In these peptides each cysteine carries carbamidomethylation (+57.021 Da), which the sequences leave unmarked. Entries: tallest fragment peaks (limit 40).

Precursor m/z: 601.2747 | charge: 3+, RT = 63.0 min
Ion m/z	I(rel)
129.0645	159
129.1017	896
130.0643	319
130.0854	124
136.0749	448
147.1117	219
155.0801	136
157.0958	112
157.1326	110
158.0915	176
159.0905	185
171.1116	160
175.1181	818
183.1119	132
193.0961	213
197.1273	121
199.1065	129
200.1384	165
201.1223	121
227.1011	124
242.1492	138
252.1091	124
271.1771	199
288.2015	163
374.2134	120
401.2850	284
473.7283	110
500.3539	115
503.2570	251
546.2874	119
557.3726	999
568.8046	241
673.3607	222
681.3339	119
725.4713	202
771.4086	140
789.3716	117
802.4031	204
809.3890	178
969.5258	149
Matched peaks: y1 at 175.1181; y3 at 374.2134; y4 at 503.2570; y6 at 673.3607; y7 at 802.4031; b2 at 252.1091; y1-NH3 at 158.0915; imm. W at 159.0905
Sequence: NHSFGWAAEEAVEQAR (confidence 90%)
Theoretical neutral mass: 1800.8180 Da; Bond coverage: 6 of 15; Protein's organism: Nitrospira moscoviensis; Neutral mass: 1800.802 Da; Order not shown by the fragments: N1-H2, S3-E9, A11-V12, Q14-A15

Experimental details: The sample is from Nitrospira moscoviensis. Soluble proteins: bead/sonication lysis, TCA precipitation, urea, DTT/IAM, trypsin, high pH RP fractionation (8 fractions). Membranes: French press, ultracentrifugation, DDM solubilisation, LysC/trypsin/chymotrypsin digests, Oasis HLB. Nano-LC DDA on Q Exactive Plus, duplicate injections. The sample: run type: fraction series; strain: M-1; genome: NZ_CP011801.1; material: cells; medium: NOB mineral salts medium with nitrite; setting: membrane bioreactor, steady state; extract: soluble protein fraction, high pH reversed-phase fractionated; fraction: high pH fraction 4. The enzyme used for digestion was trypsin.